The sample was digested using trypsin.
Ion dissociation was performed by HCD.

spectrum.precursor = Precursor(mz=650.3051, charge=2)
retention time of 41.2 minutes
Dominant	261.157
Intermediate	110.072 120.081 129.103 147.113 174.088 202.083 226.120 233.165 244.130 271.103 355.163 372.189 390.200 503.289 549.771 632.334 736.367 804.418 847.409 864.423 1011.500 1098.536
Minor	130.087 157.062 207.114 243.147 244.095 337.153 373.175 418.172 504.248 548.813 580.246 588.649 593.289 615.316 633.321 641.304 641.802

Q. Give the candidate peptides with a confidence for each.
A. NSSFQSMKENK (confidence 0.99)

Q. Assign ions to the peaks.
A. 147.11 [y1]; 261.16 [y2]; 390.20 [y3]; 736.37 [y6]; 864.42 [y7]; 1011.50 [y8]; 1098.54 [y9]; 549.77 [y9++]; 593.29 [y10++]; 202.08 [b2]; 129.10 [y1-H2O]; 130.09 [y1-NH3]; 243.15 [y2-H2O]; 244.13 [y2-NH3]; 372.19 [y3-H2O]; 373.18 [y3-NH3]; 847.41 [y7-NH3]; 271.10 [b3-H2O]; 418.17 [b4-H2O]; 174.09 [a2]; 641.30 [prec-H2O++]; 641.80 [prec-NH3++]; 244.10 [internal EN]; 120.08 [imm(F)]

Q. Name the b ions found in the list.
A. b2.

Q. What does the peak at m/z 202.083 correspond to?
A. The annotation at m/z 202.083 is b2, which stands for the first 2 residues (NS), charge 1+.

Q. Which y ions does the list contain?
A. y1, y2, y3, y6, y7, y8, y9 and y10.